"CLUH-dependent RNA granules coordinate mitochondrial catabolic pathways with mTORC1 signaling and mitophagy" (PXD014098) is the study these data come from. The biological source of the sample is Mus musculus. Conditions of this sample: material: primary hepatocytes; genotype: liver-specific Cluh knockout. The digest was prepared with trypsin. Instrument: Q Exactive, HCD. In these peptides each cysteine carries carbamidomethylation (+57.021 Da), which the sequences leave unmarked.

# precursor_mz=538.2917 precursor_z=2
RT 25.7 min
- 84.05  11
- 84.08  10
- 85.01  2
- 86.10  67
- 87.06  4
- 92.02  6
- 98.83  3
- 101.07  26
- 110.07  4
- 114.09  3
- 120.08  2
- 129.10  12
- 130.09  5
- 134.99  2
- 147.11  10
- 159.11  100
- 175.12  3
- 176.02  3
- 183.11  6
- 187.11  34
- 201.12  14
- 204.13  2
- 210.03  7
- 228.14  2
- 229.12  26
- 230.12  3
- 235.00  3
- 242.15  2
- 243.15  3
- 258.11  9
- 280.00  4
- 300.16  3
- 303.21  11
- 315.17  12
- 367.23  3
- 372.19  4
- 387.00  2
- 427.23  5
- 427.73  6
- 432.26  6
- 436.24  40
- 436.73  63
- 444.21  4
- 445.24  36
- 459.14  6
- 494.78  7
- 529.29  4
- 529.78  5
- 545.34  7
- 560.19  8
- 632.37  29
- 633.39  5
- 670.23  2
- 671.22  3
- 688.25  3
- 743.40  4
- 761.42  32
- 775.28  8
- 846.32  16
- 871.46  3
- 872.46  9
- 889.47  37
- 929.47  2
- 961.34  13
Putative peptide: DLTNSLERK
Confidence: 99%
Also possible: none
Modified residues: none
Molecular formula: C44H78N14O17
Monoisotopic mass: 1074.5669 Da
Intensity explained: 30%
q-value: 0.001
Observed mass: 1074.569 Da
Fragment matches: 86.10 L/I immonium, 632.37 y5+, 229.12 b2+, 201.12 a2+, 315.17 int(NSL), 129.10 y1-H2O+, 303.21 y2+, 84.05 E-H2O immonium, 84.08 K-NH3 immonium, 147.11 y1+, 545.34 y4+, 432.26 y3+, 529.78 prec-NH3++, 130.09 y1-NH3+, 444.21 b4+, 529.29 prec-H2O++, 87.06 N immonium, 929.47 b8+